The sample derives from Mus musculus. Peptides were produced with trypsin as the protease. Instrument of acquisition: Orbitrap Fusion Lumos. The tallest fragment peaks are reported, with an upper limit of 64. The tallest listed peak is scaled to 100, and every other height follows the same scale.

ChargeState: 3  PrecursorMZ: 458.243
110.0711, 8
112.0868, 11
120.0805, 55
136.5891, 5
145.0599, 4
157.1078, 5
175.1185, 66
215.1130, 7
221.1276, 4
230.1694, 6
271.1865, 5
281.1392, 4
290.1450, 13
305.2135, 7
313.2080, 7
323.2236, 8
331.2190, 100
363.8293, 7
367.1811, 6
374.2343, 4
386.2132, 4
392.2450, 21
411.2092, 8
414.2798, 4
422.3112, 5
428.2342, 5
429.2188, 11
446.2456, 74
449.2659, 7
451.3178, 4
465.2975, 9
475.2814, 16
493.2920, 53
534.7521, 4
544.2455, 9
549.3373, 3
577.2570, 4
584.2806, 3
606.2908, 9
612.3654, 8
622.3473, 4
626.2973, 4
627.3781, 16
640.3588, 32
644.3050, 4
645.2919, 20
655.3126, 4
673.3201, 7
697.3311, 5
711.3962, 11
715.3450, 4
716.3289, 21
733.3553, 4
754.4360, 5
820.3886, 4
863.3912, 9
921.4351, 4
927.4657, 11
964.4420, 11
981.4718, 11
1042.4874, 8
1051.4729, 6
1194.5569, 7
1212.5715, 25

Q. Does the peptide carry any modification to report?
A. Yes, it bears a TMTpro tag on the N-terminus.

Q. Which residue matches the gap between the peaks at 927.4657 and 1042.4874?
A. The gap amounts to 115.0217; the matching residue is aspartate (D) at residue mass 115.0269.

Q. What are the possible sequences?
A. [TMTpro]-STFATDDRR (high)

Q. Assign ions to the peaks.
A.
* 331.22 = y2
* 446.25 = y3
* 175.12 = y1
* 120.08 = imm(F)
* 493.29 = b2
* 640.36 = b3
* 716.33 = y6-NH3
* 392.25 = b1
* 645.29 = y5-NH3
* 475.28 = b2-H2O
* 112.09 = imm(R-NH3)
* 711.40 = b4
* 429.22 = y3-NH3
* 981.47 = y8
* 927.47 = b6
* 964.44 = y8-NH3
* 544.25 = y4-NH3
* 465.30 = a2
* 863.39 = y7-NH3
* 1042.49 = b7
* 612.37 = a3
* 305.21 = cleaved tag
* 313.21 = y2-H2O
* 215.11 = y3-NH3++
* 367.18 = y6++
* 157.11 = y1-H2O
* 428.23 = y3-H2O
* 281.14 = y4++
* 715.35 = y6-H2O
* 622.35 = b3-H2O
* 733.36 = y6
* 644.31 = y5-H2O